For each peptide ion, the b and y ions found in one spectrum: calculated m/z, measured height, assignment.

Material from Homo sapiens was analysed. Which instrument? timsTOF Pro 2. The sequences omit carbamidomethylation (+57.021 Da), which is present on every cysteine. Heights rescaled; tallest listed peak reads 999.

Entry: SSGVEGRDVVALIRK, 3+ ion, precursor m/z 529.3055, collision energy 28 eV
232.093 216 b3
331.161 116 b4
350.247 137 y6(2+)
394.680 233 b8(2+)
416.298 152 y3
444.215 251 b9(2+)
493.749 279 b10(2+)
529.267 116 b11(2+)
529.382 152 y4
535.346 135 y9(2+)
563.856 235 y10(2+)
600.419 315 y5
628.378 414 y11(2+)
642.351 145 b13(2+)
673.326 112 b7
677.912 275 y12(2+)
699.488 35 y6
706.423 999 y13(2+)
749.939 349 y14(2+)
788.353 221 b8
798.556 172 y7
887.422 86 b9
913.583 98 y8
986.490 112 b10
1057.527 161 b11

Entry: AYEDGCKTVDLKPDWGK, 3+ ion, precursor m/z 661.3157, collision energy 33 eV
235.108 113 b2
364.150 106 b3
365.698 129 y6(2+)
390.214 194 y3
422.240 210 y7(2+)
463.190 57 b8(2+)
479.177 11 b4
479.753 125 y8(2+)
505.241 127 y4
529.287 71 y9(2+)
536.199 57 b5
570.237 147 b10(2+)
579.811 186 y10(2+)
602.293 999 y5
643.859 138 y11(2+)
690.827 149 b12(2+)
730.388 108 y6
739.353 11 b13(2+)
752.385 215 y13(2+)
796.867 162 b14(2+)
809.898 252 y14(2+)
824.324 100 b7
843.472 132 y7
874.420 779 y15(2+)
918.417 87 b16(2+)
925.372 108 b8
955.951 246 y16(2+)
958.499 182 y8
1024.440 99 b9
1057.568 177 y9
1139.467 97 b10
1158.615 89 y10
1252.551 100 b11
1286.710 39 y11

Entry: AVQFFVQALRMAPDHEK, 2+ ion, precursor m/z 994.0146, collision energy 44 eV
413.214 999 y3
593.308 891 b5
625.294 486 y5
983.473 729 y8
1291.698 283 b11
1295.652 878 y11
1362.735 648 b12
1394.721 257 y12

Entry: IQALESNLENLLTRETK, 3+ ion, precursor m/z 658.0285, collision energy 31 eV
242.150 124 b2
248.160 322 y2
313.187 267 b3
377.203 286 y3
426.271 124 b4
430.764 325 y7(2+)
487.785 194 y8(2+)
533.304 179 y4
552.306 252 y9(2+)
634.352 58 y5
642.346 187 b6
665.870 209 y11(2+)
709.386 344 y12(2+)
747.436 124 y6
756.389 388 b7
773.907 352 y13(2+)
798.441 240 b14(2+)
830.449 521 y14(2+)
860.520 27 y7
865.968 999 y15(2+)
869.473 170 b8
929.997 340 y16(2+)
974.563 124 y8
1103.605 238 y9
1216.690 136 y10
1417.765 175 y12
1546.807 53 y13

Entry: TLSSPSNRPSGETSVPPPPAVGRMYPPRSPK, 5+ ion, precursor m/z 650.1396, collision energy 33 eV
302.171 182 b3
389.203 273 b4
542.773 305 b11(2+)
584.352 35 y5
607.294 179 b12(2+)
644.353 346 y11(2+)
681.404 214 y6
701.334 222 b14(2+)
728.398 434 y13(2+)
776.924 530 y14(2+)
799.394 134 b16(2+)
825.451 343 y15(2+)
873.977 999 y16(2+)
896.447 24 b18(2+)
923.511 324 y17(2+)
967.027 115 y18(2+)
1084.538 193 b11
1110.583 24 y21(2+)
1213.581 142 b12

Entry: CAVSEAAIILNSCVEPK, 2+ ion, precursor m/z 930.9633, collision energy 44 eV
232.075 603 b2
244.166 508 y2
331.143 346 b3
373.208 564 y3
418.175 642 b4
472.277 497 y4
547.218 653 b5
618.255 999 b6
632.307 368 y5
689.292 273 b7
719.339 262 y6
802.376 764 b8
833.382 469 y7
915.460 592 b9
946.466 659 y8
1028.544 374 b10
1059.550 385 y9
1142.587 307 b11
1172.634 430 y10
1243.672 419 y11
1314.709 391 y12
1530.783 413 y14

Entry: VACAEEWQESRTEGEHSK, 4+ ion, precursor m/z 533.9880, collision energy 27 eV
500.246 514 y4
515.749 918 y9(2+)
531.223 881 b5
580.271 735 y10(2+)
644.300 911 y11(2+)
660.266 676 b6
737.339 999 y12(2+)
801.861 676 y13(2+)
866.382 536 y14(2+)
974.404 514 b8

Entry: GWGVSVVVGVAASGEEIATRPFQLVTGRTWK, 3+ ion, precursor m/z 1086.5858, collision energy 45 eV
244.108 199 b2
301.130 337 b3
400.198 999 b4
487.230 447 b5
586.298 834 b6
666.875 673 y11(2+)
685.367 359 b7
784.435 811 b8
841.457 392 b9
940.525 375 b10
1011.562 116 b11
1012.034 248 b21(2+)
1016.552 563 y17(2+)
1082.599 425 b12
1088.579 839 y19(2+)
1088.621 844 y9
1124.098 579 y20(2+)
1159.616 409 y21(2+)
1169.631 265 b13
1209.150 315 y22(2+)
1237.661 894 y23(2+)
1287.195 629 y24(2+)
1336.730 778 y25(2+)
1386.264 315 y26(2+)
1429.780 646 y27(2+)
1484.738 55 b16

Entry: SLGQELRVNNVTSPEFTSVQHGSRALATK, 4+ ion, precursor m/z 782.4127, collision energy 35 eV
515.246 646 b5
556.296 999 b10(2+)
605.831 768 b11(2+)
784.431 482 b7
864.955 605 y16(2+)
940.532 313 y9
958.995 496 y18(2+)
1111.585 795 b10
1311.702 333 b12

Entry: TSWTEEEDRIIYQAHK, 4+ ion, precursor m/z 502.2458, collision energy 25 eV
284.172 917 y2
572.317 944 y9(2+)
636.838 781 y10(2+)
646.331 581 y5
765.881 990 y12(2+)
816.405 999 y13(2+)
872.499 808 y7

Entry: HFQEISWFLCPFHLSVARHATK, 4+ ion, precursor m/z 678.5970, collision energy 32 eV
413.193 208 b3
464.719 523 b7(2+)
538.253 526 b8(2+)
542.236 322 b4
560.323 389 y10(2+)
594.795 369 b9(2+)
612.358 87 y5
633.857 416 y11(2+)
655.320 976 b5
682.383 265 y12(2+)
683.395 396 y6
742.352 389 b6
762.399 999 y13(2+)
782.463 342 y7
818.941 580 y14(2+)
869.495 345 y8
892.475 345 y15(2+)
928.431 382 b7
965.459 426 b15(2+)
982.579 319 y9
985.515 205 y16(2+)
1029.031 288 y17(2+)
1075.500 211 b8
1085.573 268 y18(2+)
1119.638 275 y10
1188.584 402 b9
1266.707 164 y11

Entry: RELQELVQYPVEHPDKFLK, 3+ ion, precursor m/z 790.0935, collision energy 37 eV
260.197 181 y2
264.150 554 b4(2+)
328.672 377 b5(2+)
385.214 456 b6(2+)
399.235 520 b3
407.265 317 y3
434.748 524 b7(2+)
442.753 350 y7(2+)
498.777 532 b8(2+)
507.274 995 y8(2+)
527.294 185 b4
535.360 350 y4
580.309 543 b9(2+)
605.335 871 y10(2+)
628.835 256 b10(2+)
650.387 238 y5
656.336 927 b5
686.867 709 y11(2+)
742.891 400 b12(2+)
747.440 468 y6
750.896 294 y12(2+)
769.420 999 b6
800.430 305 y13(2+)
811.420 396 b13(2+)
856.972 645 y14(2+)
868.489 482 b7
884.499 396 y7
917.460 407 b15(2+)
981.508 362 b16(2+)
996.547 773 b8
1013.541 320 y8
1042.065 34 y17(2+)
1055.042 343 b17(2+)
1111.584 543 b18(2+)
1112.610 287 y9
1159.611 234 b9
1209.663 554 y10
1355.732 241 b11
1372.726 313 y11
1484.774 373 b12
1500.785 87 y12
1621.833 347 b13